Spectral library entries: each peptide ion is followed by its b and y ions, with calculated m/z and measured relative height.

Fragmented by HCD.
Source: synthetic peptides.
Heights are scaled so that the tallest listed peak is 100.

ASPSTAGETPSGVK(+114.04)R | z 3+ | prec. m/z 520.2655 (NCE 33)
159.076 15 (b2)
175.119 5 (y1)
258.666 1 (y3++)
287.177 2 (y4++)
343.161 2 (b4)
379.219 91 (y6++)
417.257 9 (y2)
429.743 8 (y7++)
515.246 5 (b6)
516.325 6 (y3)
558.294 3 (y10++)
573.347 36 (y4)
608.818 2 (y11++)
652.334 5 (y12++)
660.379 51 (y5)
700.860 21 (y13++)
757.432 100 (y6)
858.479 15 (y7)
987.522 4 (y8)
1044.543 12 (y9)
1115.580 6 (y10)
1216.628 3 (y11)
1303.660 2 (y12)

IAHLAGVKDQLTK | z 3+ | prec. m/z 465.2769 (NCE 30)
147.113 33 (y1)
185.128 24 (b2)
248.160 29 (y2)
322.187 67 (b3)
361.245 10 (y3)
366.716 12 (y6++)
416.250 5 (y7++)
435.271 9 (b4)
444.761 17 (y8++)
453.264 4 (b9++)
480.280 29 (y9++)
489.303 20 (y4)
506.309 9 (b5)
517.293 7 (b10++)
536.822 57 (y10++)
563.330 22 (b6)
573.835 1 (b11++)
604.330 45 (y5)
605.351 100 (y11++)
640.870 87 (y12++)
662.398 15 (b7)
732.425 28 (y6)
888.515 25 (y8)
959.552 49 (y9)
1033.579 5 (b10)
1072.636 30 (y10)

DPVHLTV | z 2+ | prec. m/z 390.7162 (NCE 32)
110.071 75 (imm H)
118.086 100 (y1)
213.087 22 (b2)
219.134 66 (y2)
312.155 6 (b3)
332.218 6 (y3)
333.203 25 (y6++)
449.214 98 (b4)
469.277 17 (y4)
562.298 49 (b5)
568.345 10 (y5)
663.346 15 (b6)
665.398 6 (y6)

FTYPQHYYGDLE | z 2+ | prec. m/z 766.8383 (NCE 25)
148.060 28 (y1)
249.123 32 (b2)
261.145 32 (y2)
376.171 2 (y3)
412.187 5 (b3)
433.193 5 (y4)
512.722 12 (y8++)
550.745 3 (b8++)
561.249 12 (y9++)
596.256 5 (y5)
636.770 29 (b10++)
642.780 22 (y10++)
693.312 9 (b11++)
759.320 4 (y6)
774.357 5 (b6)
896.378 11 (y7)
937.420 15 (b7)
1024.437 17 (y8)
1100.484 19 (b8)
1121.490 100 (y9)
1157.505 9 (b9)
1272.532 55 (b10)
1284.553 29 (y10)
1385.616 23 (b11)

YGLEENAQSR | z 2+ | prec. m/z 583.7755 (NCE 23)
175.119 15 (y1)
221.092 34 (b2)
262.151 24 (y2)
334.176 32 (b3)
390.210 23 (y3)
417.191 7 (y7++)
461.247 23 (y4)
463.219 27 (b4)
473.733 59 (y8++)
502.244 11 (y9++)
575.290 79 (y5)
592.261 14 (b5)
704.332 96 (y6)
706.304 3 (b6)
777.341 7 (b7)
833.375 100 (y7)
905.400 5 (b8)
946.459 24 (y8)
1003.480 46 (y9)